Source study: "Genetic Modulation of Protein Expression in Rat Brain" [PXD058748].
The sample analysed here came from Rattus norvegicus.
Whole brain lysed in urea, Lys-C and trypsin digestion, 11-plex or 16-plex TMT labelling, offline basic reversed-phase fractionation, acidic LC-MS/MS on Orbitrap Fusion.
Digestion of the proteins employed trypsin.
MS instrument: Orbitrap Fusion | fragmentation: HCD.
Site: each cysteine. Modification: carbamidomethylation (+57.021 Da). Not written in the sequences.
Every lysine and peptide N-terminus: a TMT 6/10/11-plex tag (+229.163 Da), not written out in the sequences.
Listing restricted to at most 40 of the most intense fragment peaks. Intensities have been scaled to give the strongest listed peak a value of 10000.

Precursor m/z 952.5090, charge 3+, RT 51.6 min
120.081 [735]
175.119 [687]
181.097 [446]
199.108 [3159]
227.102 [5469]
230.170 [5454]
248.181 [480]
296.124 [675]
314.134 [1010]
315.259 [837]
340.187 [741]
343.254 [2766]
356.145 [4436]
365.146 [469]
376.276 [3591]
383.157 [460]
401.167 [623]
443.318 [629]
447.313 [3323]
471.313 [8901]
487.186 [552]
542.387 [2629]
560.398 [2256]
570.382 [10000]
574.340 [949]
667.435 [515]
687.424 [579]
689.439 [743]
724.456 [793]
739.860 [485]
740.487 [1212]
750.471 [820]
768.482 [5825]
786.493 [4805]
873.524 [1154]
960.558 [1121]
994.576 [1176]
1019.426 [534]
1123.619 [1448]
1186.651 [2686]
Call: LQVPTPEEMSNLTPESSPELAK
ID confidence: high, 99%
Competing matches: n/a
Modifications: only the fixed ones; Chemical formula: C119[13C]8H209N27[15N]2O42S; Mass error: +0.4 ppm; Explained intensity: 93%; Bond coverage: 15 of 21; From protein: BR serine/threonine kinase 2 (Brsk2, A0A8I6ABA6); Protein positions: 620-641; Precursor neutral mass: 2854.505 Da; Residues whose order the peaks leave open: P6-E7, M9-T13, P14-E15
Annotated peaks: [(376.276, "y1"), (447.313, "y2"), (560.398, "y3"), (689.439, "y4"), (786.493, "y5"), (873.524, "y6"), (960.558, "y7"), (1186.651, "y9"), (343.254, "b1"), (471.313, "b2"), (570.382, "b3"), (667.435, "b4"), (768.482, "b5"), (994.576, "b7"), (1123.619, "b8"), (750.471, "b5-H2O"), (315.259, "a1"), (443.318, "a2"), (542.387, "a3"), (740.487, "a5"), (181.097, "internal PT-H2O"), (199.108, "internal PT"), (227.102, "internal PE"), (296.124, "internal PES-H2O"), (314.134, "internal PES"), (340.187, "internal PEL"), (356.145, "internal PEE"), (401.167, "internal PESS"), (487.186, "internal PEEM"), (230.170, "whole tag")]